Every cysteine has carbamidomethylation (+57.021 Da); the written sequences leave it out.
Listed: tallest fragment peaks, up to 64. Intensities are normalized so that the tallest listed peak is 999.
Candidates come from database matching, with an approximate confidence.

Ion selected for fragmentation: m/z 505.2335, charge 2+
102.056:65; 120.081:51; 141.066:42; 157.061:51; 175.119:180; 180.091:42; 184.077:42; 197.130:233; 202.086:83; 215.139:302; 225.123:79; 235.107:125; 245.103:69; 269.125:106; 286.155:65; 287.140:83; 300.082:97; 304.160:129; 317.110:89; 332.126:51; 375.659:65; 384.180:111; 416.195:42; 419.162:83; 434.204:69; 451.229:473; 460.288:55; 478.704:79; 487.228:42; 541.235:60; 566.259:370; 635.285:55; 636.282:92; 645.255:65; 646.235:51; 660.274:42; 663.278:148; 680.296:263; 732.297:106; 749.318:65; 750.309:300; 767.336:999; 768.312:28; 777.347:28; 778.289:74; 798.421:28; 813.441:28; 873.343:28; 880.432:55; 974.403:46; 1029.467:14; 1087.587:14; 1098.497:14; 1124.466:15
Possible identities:
#1 ELSNDFER (99%)
Calculated monoisotopic mass: 1008.4512 Da
Explained intensity: 65%
Bonds covered: 7 of 7
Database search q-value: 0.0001
Residues whose order the peaks leave open: none
Marked peaks:
| m/z | ion |
|---|---|
| 175.119 | y1 |
| 304.160 | y2 |
| 451.229 | y3 |
| 566.259 | y4 |
| 680.296 | y5 |
| 767.336 | y6 |
| 880.432 | y7 |
| 286.155 | y2-H2O |
| 287.140 | y2-NH3 |
| 434.204 | y3-NH3 |
| 663.278 | y5-NH3 |
| 749.318 | y6-H2O |
| 750.309 | y6-NH3 |
| 375.659 | y6-NH3++ |
| 225.123 | b2-H2O |
| 541.235 | b5-H2O |
| 102.056 | a1 |
| 215.139 | a2 |
| 317.110 | int. SND |
| 120.081 | imm. F |

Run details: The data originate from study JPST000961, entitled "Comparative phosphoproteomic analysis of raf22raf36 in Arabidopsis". Sample: Arabidopsis thaliana. Digested with trypsin. The peptides were measured on TripleTOF 5600.